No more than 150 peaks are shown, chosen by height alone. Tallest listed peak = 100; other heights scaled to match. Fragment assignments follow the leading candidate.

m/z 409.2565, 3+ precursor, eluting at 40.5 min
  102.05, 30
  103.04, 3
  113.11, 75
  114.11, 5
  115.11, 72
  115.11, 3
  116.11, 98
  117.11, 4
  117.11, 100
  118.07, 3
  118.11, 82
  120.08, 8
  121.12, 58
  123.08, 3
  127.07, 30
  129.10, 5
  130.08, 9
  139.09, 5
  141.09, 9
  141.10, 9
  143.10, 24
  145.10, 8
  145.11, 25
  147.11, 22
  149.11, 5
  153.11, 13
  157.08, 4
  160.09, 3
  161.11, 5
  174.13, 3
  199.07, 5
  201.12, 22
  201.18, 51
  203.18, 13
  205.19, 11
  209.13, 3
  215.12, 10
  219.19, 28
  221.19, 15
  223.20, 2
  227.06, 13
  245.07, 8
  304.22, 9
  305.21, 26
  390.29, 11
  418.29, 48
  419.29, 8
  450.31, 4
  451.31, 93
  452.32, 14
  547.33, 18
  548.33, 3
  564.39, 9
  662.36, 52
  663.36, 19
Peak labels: y1 +K[iTRAQ8plex] at 451.31, y2 +I at 564.39, b5 at 662.36, tag reporter at 113.11, tag reporter at 114.11, tag reporter at 115.11, tag reporter at 115.11, tag reporter at 116.11, tag reporter at 117.11, tag reporter at 117.11, tag reporter at 118.11, tag reporter at 121.12, y1 M+1 at 452.32, b5 M+1 at 663.36
Candidates, best first:
1. [Acetyl]-HLQLQIK[iTRAQ8plex] (prob. 80%)
Observed mass: 1224.748 Da

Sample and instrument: Proteins were proteolysed with trypsin. Fragmentation: HCD; instrument: Q Exactive HF.